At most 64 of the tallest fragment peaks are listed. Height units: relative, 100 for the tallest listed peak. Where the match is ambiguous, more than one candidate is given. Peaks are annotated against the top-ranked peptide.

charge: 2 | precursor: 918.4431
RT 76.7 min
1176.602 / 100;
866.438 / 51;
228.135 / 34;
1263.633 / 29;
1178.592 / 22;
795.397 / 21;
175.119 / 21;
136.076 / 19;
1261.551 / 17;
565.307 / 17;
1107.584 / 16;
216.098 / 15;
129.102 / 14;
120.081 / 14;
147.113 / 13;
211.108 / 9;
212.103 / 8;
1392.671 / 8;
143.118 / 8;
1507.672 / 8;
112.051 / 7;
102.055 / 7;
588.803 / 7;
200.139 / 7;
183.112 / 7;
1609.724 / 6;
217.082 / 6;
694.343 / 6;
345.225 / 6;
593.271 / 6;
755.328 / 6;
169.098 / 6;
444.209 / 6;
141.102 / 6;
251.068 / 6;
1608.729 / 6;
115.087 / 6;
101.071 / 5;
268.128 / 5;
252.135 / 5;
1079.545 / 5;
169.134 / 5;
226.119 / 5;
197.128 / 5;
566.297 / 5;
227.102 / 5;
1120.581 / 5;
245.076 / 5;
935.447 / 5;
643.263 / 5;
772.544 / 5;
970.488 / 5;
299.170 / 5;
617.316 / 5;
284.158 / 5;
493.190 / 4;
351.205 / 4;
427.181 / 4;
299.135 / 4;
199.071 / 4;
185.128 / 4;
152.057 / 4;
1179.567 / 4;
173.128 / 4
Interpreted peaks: y1+ at 175.119, y3+ at 345.225, y6+ at 795.397, y7+ at 866.438, y9+ at 1079.545, y10+ at 1176.602, y10++ at 588.803, y11+ at 1263.633, y12+ at 1392.671, b2+ at 228.135, b4+ at 444.209, b2-NH3+ at 211.108, b4-NH3+ at 427.181, b6-NH3+ at 643.263, a2+ at 200.139, int(TD-H2O) at 199.071, int(PN) at 212.103, int(NT) at 216.098, int(TD) at 217.082, int(DE) at 245.076, int(SPN) at 299.135, E immonium at 102.055, Y immonium at 136.076
First choice: LNTDESPNVATE[Carbamidomethyl]YGIR [0.25]
Measured neutral mass: 1834.872 Da

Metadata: Organism of origin: Chlorella vulgaris. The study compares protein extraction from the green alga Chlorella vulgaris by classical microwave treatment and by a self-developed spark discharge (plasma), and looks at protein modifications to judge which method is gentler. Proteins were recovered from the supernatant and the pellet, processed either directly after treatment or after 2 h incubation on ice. The peptides come from proteins digested with trypsin. Instrument: Q Exactive, HCD.